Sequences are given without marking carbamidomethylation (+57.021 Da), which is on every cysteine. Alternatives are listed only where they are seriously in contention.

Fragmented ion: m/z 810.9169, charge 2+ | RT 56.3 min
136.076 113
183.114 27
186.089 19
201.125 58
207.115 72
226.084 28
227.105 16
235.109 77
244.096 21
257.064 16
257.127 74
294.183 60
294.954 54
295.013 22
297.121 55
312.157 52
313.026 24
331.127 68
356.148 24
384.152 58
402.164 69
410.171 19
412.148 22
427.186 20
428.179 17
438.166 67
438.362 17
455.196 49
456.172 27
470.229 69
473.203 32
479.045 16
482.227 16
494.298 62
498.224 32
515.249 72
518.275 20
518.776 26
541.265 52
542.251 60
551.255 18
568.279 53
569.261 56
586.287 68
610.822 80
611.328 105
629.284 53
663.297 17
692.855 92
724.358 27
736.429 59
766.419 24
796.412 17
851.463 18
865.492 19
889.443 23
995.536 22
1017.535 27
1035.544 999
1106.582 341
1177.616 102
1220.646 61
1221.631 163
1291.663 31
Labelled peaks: 1035.54 -> y9, 1106.58 -> y10, 1177.62 -> y11, 257.13 -> int(NAA), 515.25 -> b5, 402.16 -> int(SENA), 331.13 -> int(SEN), 586.29 -> b6, 494.30 -> y4, 542.25 -> int(PSDLE), 294.18 -> y2, 736.43 -> y6, 201.13 -> b2, 569.26 -> b6-NH3, 629.28 -> int(PSDLES), 568.28 -> b6-H2O, 312.16 -> b3-H2O, 498.22 -> b5-NH3, 1291.66 -> y12, 226.08 -> int(EN-H2O), 1017.54 -> y9-H2O, 183.11 -> b2-H2O, 518.78 -> y9++ isotope, 244.10 -> int(EN), 518.28 -> y9++, 427.19 -> b4-NH3, 186.09 -> int(NA), 851.46 -> y7
Call: LSENAAPSDLESIFK
Confidence: almost certain, 99%
Modified residues: none
Molecular formula: C71H113N17O26
Calculated mass: 1619.8043 Da
Bond coverage: 9 of 14
Protein: Insulin-like growth factor 2 mRNA-binding protein 3 (IGF2BP3, O00425)
Observed mass: 1619.819 Da
Stretches of unproven order: L1-S2, P7-S8, L10-E11, S12-I13, F14-K15

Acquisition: Material from Homo sapiens was analysed. Fragmentation was done with HCD.